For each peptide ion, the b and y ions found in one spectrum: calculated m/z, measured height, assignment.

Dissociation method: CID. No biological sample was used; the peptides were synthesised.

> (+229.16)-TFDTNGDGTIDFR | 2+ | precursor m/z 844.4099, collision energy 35
322.187 = 100 "y2"
331.218 = 6 "b1"
437.214 = 2 "y3"
478.286 = 6 "b2"
593.313 = 73 "b3"
651.346 = 1 "y5"
694.361 = 5 "b4"
708.367 = 85 "y6"
808.404 = 8 "b5"
823.394 = 7 "y7"
865.425 = 4 "b6"
880.416 = 5 "y8"
980.452 = 93 "b7"
994.459 = 3 "y9"
1037.474 = 3 "b8"
1095.506 = 45 "y10"
1138.521 = 5 "b9"
1210.533 = 4 "y11"
1251.605 = 5 "b10"
1357.602 = 5 "y12"
1366.632 = 88 "b11"
1513.701 = 3 "b12"

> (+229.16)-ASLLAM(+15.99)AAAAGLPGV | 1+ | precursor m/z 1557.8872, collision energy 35
501.323 = 3 "b3"
614.407 = 6 "b4"
685.445 = 8 "b5"
832.480 = 7 "b6"
903.517 = 11 "b7"
974.554 = 20 "b8"
1045.591 = 30 "b9"
1116.628 = 39 "b10"
1173.650 = 47 "b11"
1286.734 = 100 "b12"
1440.808 = 2 "b14"

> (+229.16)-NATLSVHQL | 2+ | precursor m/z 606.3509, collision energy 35
248.648 = 3 "y4++"
260.160 = 5 "y2"
344.213 = 2 "b1"
397.219 = 17 "y3"
399.229 = 2 "y7++"
415.250 = 2 "b2"
476.774 = 61 "b7++"
496.288 = 2 "y4"
516.298 = 4 "b3"
540.804 = 100 "b8++"
583.320 = 8 "y5"
629.382 = 7 "b4"
696.404 = 1 "y6"
716.414 = 17 "b5"
797.452 = 29 "y7"
815.482 = 51 "b6"
952.541 = 26 "b7"

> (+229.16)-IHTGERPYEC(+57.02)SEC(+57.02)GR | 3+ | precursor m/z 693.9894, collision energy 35
343.254 = 3 "b1"
392.171 = 4 "y3"
462.267 = 6 "b6++"
480.313 = 3 "b2"
530.695 = 4 "y8++"
579.221 = 4 "y9++"
581.361 = 2 "b3"
592.325 = 2 "b8++"
608.246 = 3 "y5"
638.382 = 3 "b4"
657.272 = 100 "y10++"
721.793 = 2 "y11++"
736.861 = 1 "b10++"
750.304 = 4 "y12++"
767.425 = 4 "b5"
768.276 = 6 "y6"
780.377 = 2 "b11++"
800.828 = 5 "y13++"
844.899 = 9 "b12++"
869.357 = 18 "y14++"
897.319 = 2 "y7"
923.526 = 1 "b6"
924.914 = 2 "b13++"
953.425 = 8 "b14++"
1060.382 = 1 "y8"
1157.435 = 7 "y9"

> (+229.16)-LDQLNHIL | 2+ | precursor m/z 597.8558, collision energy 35
382.245 = 1 "y3"
458.281 = 5 "b2"
475.766 = 100 "b6++"
532.309 = 30 "b7++"
586.340 = 1 "b3"
699.424 = 3 "b4"
737.430 = 1 "y6"
813.467 = 14 "b5"
950.526 = 5 "b6"

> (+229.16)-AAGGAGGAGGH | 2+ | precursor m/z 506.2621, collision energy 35
156.077 = 16 "y1"
213.098 = 9 "y2"
263.622 = 1 "y7++"
270.120 = 12 "y3"
301.207 = 6 "b1"
320.644 = 2 "y9++"
341.157 = 8 "y4"
372.244 = 6 "b2"
398.178 = 7 "y5"
429.266 = 48 "b3"
455.200 = 12 "y6"
486.287 = 16 "b4"
526.237 = 2 "y7"
557.324 = 11 "b5"
583.258 = 6 "y8"
614.346 = 15 "b6"
640.280 = 7 "y9"
671.367 = 25 "b7"
711.317 = 6 "y10"
742.405 = 26 "b8"
799.426 = 25 "b9"
856.447 = 100 "b10"

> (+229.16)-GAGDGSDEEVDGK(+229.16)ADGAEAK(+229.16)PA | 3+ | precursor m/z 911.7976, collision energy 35
287.192 = 1 "b1"
358.229 = 2 "b2"
415.250 = 3 "b3"
529.788 = 3 "y9++"
530.277 = 50 "b4"
544.366 = 3 "y3"
587.299 = 1 "b5"
615.403 = 9 "y4"
674.331 = 1 "b6"
708.417 = 2 "y10++"
736.927 = 100 "y11++"
744.445 = 3 "y5"
789.358 = 19 "b7"
794.441 = 6 "y12++"
815.482 = 5 "y6"
838.412 = 10 "b13++"
843.975 = 15 "y13++"
872.504 = 44 "y7"
873.931 = 20 "b14++"
918.400 = 3 "b8"
931.444 = 54 "b15++"
959.955 = 3 "b16++"
973.018 = 18 "y15++"
987.531 = 6 "y8"
995.474 = 6 "b17++"
1030.531 = 2 "y16++"
1047.443 = 6 "b9"
1058.568 = 5 "y9"
1059.995 = 7 "b18++"
1074.047 = 3 "y17++"
1095.514 = 5 "b19++"
1102.558 = 63 "y18++"
1146.511 = 4 "b10"
1160.071 = 3 "y19++"
1188.582 = 4 "y20++"
1224.101 = 1 "y21++"
1261.538 = 40 "b11"
1318.560 = 2 "b12"
1472.847 = 2 "y11"

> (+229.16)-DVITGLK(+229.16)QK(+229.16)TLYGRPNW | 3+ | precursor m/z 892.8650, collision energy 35
345.197 = 65 "b1"
416.193 = 19 "y3"
444.266 = 30 "b2"
557.350 = 27 "b3"
572.294 = 3 "y4"
593.384 = 14 "b7++"
629.315 = 27 "y5"
657.413 = 14 "b8++"
658.397 = 16 "b4"
682.388 = 8 "y9++"
715.419 = 14 "b5"
746.417 = 14 "y10++"
792.379 = 54 "y6"
828.503 = 59 "b6"
836.042 = 41 "b9++"
905.463 = 14 "y7"
925.046 = 30 "y11++"
943.108 = 22 "b11++"
981.588 = 14 "y12++"
1006.510 = 30 "y8"
1010.099 = 51 "y13++"
1024.640 = 30 "b12++"
1053.151 = 27 "b13++"
1060.623 = 68 "y14++"
1117.165 = 59 "y15++"
1131.201 = 24 "b14++"
1166.699 = 100 "y16++"
1185.761 = 8 "b7"
1236.749 = 19 "b16++"
1313.819 = 5 "b8"
1363.768 = 8 "y9"
1491.827 = 8 "y10"

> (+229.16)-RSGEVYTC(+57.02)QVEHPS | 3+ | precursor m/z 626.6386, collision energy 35
203.103 = 9 "y2"
235.106 = 2 "y4++"
330.187 = 3 "b4++"
340.162 = 2 "y3"
379.722 = 1 "b5++"
428.685 = 2 "y7++"
461.253 = 4 "b6++"
469.204 = 2 "y4"
473.303 = 3 "b2"
479.208 = 1 "y8++"
511.777 = 3 "b7++"
530.325 = 2 "b3"
560.740 = 2 "y9++"
568.273 = 2 "y5"
591.792 = 14 "b8++"
610.274 = 5 "y10++"
655.822 = 20 "b9++"
659.367 = 2 "b4"
696.331 = 4 "y6"
705.356 = 19 "b10++"
758.436 = 2 "b5"
769.877 = 100 "b11++"
838.407 = 87 "b12++"
856.362 = 2 "y7"
921.499 = 1 "b6"
957.409 = 1 "y8"
1022.547 = 1 "b7"
1538.747 = 2 "b11"

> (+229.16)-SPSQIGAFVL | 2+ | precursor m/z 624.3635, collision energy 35
231.170 = 20 "y2"
378.239 = 20 "y3"
506.297 = 20 "y5"
742.430 = 40 "b5"
870.488 = 100 "b7"
1017.557 = 80 "b8"

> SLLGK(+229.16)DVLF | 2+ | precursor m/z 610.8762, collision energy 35
201.123 = 2 "b2"
279.170 = 16 "y2"
314.207 = 3 "b3"
364.747 = 1 "b5++"
378.239 = 1 "y3"
422.260 = 3 "b6++"
454.276 = 3 "y6++"
471.795 = 25 "b7++"
493.266 = 3 "y4"
510.818 = 30 "y7++"
528.337 = 100 "b8++"
567.360 = 4 "y8++"
728.487 = 5 "b5"
843.514 = 5 "b6"
850.524 = 2 "y5"
907.545 = 10 "y6"
942.582 = 30 "b7"
1020.629 = 2 "y7"
1055.666 = 1 "b8"

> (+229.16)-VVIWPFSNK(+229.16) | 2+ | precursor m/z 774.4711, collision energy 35
329.239 = 24 "b1"
376.276 = 15 "y1"
411.240 = 1 "y5++"
428.307 = 41 "b2"
490.319 = 9 "y2"
504.279 = 2 "y6++"
541.391 = 57 "b3"
577.351 = 11 "y3"
610.355 = 2 "y8++"
724.419 = 9 "y4"
727.470 = 51 "b4"
821.472 = 100 "y5"
824.523 = 2 "b5"
971.592 = 3 "b6"
1007.551 = 50 "y6"
1058.624 = 4 "b7"
1120.635 = 25 "y7"
1172.667 = 5 "b8"
1219.704 = 21 "y8"

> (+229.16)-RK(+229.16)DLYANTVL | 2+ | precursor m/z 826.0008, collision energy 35
386.271 = 5 "b1"
567.855 = 10 "b5++"
603.374 = 18 "b6++"
660.395 = 32 "b7++"
680.361 = 10 "y6"
710.919 = 90 "b8++"
743.529 = 9 "b2"
760.453 = 100 "b9++"
793.445 = 5 "y7"
858.556 = 47 "b3"
971.640 = 5 "b4"
1134.703 = 3 "b5"
1205.741 = 5 "b6"
1265.730 = 2 "y9"
1319.784 = 3 "b7"